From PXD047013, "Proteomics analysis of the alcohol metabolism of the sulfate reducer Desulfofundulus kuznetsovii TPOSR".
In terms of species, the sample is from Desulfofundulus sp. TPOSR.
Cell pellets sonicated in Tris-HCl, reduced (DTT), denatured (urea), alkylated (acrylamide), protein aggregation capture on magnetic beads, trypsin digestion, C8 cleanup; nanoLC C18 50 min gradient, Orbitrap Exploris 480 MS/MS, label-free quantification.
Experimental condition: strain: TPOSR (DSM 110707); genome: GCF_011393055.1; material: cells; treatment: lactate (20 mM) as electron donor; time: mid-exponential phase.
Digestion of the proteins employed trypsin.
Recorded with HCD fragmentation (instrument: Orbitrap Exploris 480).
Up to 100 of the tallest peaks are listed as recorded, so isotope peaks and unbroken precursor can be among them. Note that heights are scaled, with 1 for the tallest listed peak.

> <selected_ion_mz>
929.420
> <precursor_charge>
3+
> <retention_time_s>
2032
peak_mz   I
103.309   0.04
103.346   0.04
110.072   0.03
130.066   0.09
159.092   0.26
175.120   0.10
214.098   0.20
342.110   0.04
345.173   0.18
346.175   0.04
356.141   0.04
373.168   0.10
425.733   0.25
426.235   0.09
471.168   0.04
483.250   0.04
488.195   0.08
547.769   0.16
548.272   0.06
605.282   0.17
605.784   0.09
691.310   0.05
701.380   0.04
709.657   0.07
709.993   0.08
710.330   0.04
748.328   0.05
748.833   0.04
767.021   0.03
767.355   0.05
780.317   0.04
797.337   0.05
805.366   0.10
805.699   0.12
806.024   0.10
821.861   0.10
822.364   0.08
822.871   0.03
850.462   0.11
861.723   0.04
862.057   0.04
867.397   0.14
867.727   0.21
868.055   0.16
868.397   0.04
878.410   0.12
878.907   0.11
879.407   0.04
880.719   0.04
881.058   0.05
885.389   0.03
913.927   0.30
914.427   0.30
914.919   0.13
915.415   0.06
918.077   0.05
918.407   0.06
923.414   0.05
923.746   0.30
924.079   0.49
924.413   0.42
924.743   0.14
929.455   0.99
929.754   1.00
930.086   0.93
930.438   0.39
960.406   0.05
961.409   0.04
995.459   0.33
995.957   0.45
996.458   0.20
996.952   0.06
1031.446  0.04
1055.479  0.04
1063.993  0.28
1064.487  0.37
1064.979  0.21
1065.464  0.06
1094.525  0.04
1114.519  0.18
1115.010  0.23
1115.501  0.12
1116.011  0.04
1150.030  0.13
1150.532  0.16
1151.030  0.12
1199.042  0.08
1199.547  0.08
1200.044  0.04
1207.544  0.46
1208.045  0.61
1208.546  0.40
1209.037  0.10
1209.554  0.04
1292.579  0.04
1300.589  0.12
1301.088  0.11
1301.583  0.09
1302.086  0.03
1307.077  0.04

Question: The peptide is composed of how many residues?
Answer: Its length is 23 residues.

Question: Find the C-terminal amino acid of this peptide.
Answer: R (arginine).

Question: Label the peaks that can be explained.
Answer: 110.072 -> immonium H, 159.092 -> immonium W, 175.120 -> y1, 345.173 -> a2, 346.175 -> a2 isotope, 373.168 -> b2, 425.733 -> y7 2+, 426.235 -> y7 2+ isotope, 483.250 -> y8 2+, 488.195 -> b3, 547.769 -> y9 2+, 548.272 -> y9 2+ isotope, 605.282 -> y10 2+, 605.784 -> y10 2+ isotope, 691.310 -> y12 2+, 748.328 -> y13 2+, 748.833 -> y13 2+ isotope, 767.021 -> y20 3+, 767.355 -> y20 3+ isotope, 797.337 -> b6, 805.366 -> y21 3+, 805.699 -> y21 3+ isotope, 821.861 -> y14 2+, 822.364 -> y14 2+ isotope, 822.871 -> y14 2+ 2nd isotope, 850.462 -> y7, 867.397 -> y22 3+, 867.727 -> y22 3+ isotope, 868.055 -> y22 3+ 2nd isotope, 878.410 -> y15 2+, 878.907 -> y15 2+ isotope, 879.407 -> y15 2+ 2nd isotope, 913.927 -> y16 2+, 914.427 -> y16 2+ isotope, 923.414 -> precursor-H2O 3+, 923.746 -> precursor-NH3 3+, 924.079 -> precursor-NH3 3+ isotope, 924.413 -> precursor-NH3 3+ 2nd isotope, 924.743 -> precursor-NH3 3+ 3rd isotope, 960.406 -> b7, 961.409 -> b7 isotope, 995.459 -> y17 2+, 995.957 -> y17 2+ isotope, 996.458 -> y17 2+ 2nd isotope, 996.952 -> y17 2+ 3rd isotope, 1031.446 -> b8, 1055.479 -> y18-NH3 2+, 1063.993 -> y18 2+, 1064.487 -> y18 2+ isotope, 1064.979 -> y18 2+ 2nd isotope, 1094.525 -> y9, 1114.519 -> y19 2+, 1150.030 -> y20 2+, 1150.532 -> y20 2+ isotope, 1151.030 -> y20 2+ 2nd isotope, 1199.042 -> y21-NH3 2+, 1199.547 -> y21-NH3 2+ isotope, 1200.044 -> y21-NH3 2+ 2nd isotope, 1207.544 -> y21 2+, 1208.045 -> y21 2+ isotope, 1208.546 -> y21 2+ 2nd isotope, 1209.037 -> y21 2+ 3rd isotope, 1300.589 -> y22 2+, 1301.088 -> y22 2+ isotope, 1301.583 -> y22 2+ 2nd isotope, 1302.086 -> y22 2+ 3rd isotope

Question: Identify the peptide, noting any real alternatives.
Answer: WWDATHYALFNGDDEDSTTMVRR (prob. 99%)